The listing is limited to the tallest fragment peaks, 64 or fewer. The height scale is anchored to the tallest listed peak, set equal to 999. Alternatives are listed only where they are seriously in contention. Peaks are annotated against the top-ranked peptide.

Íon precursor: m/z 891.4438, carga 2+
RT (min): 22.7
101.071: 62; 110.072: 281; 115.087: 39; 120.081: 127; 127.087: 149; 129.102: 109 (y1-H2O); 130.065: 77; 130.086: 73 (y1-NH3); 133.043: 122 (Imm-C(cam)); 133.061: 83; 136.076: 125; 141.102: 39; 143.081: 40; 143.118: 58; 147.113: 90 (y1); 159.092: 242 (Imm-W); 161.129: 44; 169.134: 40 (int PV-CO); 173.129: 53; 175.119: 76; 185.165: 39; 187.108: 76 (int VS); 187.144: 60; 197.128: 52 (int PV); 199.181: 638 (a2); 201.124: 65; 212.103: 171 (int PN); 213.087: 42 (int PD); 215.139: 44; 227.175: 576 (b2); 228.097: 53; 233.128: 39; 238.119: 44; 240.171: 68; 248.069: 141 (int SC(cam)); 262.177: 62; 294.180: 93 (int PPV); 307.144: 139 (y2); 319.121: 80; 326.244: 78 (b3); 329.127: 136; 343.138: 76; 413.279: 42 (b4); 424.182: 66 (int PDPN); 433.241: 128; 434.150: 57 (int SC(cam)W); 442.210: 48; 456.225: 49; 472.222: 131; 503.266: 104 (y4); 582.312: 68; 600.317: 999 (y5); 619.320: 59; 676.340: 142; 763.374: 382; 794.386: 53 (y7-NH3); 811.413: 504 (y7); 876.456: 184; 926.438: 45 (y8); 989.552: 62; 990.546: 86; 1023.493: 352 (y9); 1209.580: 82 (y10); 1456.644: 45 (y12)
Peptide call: LIVSC(cam)WPDPNPPVC(cam)K
Probability: 0.90
Modifications: carbamidomethylation on C5 and carbamidomethylation on C14 | Monoisotopic mass: 1780.8640 Da | Precursor mass error: +5.0 ppm | Intensity explained: 60% | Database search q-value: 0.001 | Source protein: NACHT, LRR and PYD domains-containing protein 3 (Nlrp3, Q8R4B8) | Protein positions: 271-285 | Organism: Mus musculus | Neutral mass: 1780.873 Da

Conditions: Organism(s): Mus musculus. Proteins were subjected to digestion with trypsin. Fragmentation by HCD; spectra measured on Q Exactive HF.